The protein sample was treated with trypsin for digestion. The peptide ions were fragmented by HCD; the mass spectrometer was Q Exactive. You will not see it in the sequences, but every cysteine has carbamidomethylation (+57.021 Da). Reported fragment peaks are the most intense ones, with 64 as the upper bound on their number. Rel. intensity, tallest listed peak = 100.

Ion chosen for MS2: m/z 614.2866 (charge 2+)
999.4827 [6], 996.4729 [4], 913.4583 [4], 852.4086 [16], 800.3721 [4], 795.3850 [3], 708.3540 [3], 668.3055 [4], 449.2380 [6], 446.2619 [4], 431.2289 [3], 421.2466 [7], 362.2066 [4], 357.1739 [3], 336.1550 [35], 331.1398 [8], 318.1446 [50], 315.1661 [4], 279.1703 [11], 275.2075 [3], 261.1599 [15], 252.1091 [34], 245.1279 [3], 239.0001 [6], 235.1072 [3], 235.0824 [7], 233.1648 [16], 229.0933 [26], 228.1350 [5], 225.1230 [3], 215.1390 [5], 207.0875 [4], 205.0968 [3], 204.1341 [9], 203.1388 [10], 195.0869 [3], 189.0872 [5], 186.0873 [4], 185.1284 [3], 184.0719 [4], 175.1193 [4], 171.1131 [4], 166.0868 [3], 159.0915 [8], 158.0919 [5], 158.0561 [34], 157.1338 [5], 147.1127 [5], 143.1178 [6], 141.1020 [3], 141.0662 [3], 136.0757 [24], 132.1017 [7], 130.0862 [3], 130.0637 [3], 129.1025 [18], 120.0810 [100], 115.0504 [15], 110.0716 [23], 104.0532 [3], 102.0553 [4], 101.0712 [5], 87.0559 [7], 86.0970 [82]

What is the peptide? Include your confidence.
- [Carbamyl]-NAFGSFDLEGK [90%]

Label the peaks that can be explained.
86.0970  L/I immonium
87.0559  N immonium
102.0553  E immonium
120.0810  F immonium
129.1025  y_1-H2O
130.0862  y_1-NH3
147.1127  y_1
158.0561  b_1
204.1341  y_2
205.0968  FG internal
229.0933  b_2
235.1072  SF internal
315.1661  y_3-H2O
446.2619  y_4
708.3540  y_6
795.3850  y_7
852.4086  y_8
999.4827  y_9

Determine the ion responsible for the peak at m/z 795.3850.
The peak at m/z 795.3850 is the ion y_7, which here means the last 7 residues (SFDLEGK), charge 1+.

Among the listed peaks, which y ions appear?
y1, y2, y4, y6, y7, y8 and y9.

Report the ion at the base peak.
The annotation at m/z 120.0810 is F immonium, which stands for the immonium ion of phenylalanine.